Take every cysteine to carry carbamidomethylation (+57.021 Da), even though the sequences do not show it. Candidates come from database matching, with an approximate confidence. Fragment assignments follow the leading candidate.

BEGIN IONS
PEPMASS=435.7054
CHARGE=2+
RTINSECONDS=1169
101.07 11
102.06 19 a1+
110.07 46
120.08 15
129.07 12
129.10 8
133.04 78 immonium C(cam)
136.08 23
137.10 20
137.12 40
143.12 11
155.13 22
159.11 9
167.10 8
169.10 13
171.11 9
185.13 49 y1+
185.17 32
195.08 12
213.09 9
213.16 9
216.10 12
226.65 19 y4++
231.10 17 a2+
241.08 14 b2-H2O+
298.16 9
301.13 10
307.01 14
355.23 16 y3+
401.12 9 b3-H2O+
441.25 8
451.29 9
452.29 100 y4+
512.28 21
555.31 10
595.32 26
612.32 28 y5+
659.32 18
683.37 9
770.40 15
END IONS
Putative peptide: EECPAVR[Label:13C(6)15N(4)], very strong
Chemical formula: C28[13C]6H57N7[15N]4O13S | Mass error: +2.5 ppm | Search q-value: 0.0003 | Neutral mass: 869.396 Da | Residues whose order the peaks leave open: A5-V6

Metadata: Experimental condition: organism: Homo sapiens; hepatitis C virus; strain: Huh7.5; material: cell lysate streptavidin pull-down; extract: biotinylated proteins, streptavidin enrichment, in-gel trypsin digest. The sample was digested using trypsin. Acquisition details: instrument Q Exactive, fragmentation HCD.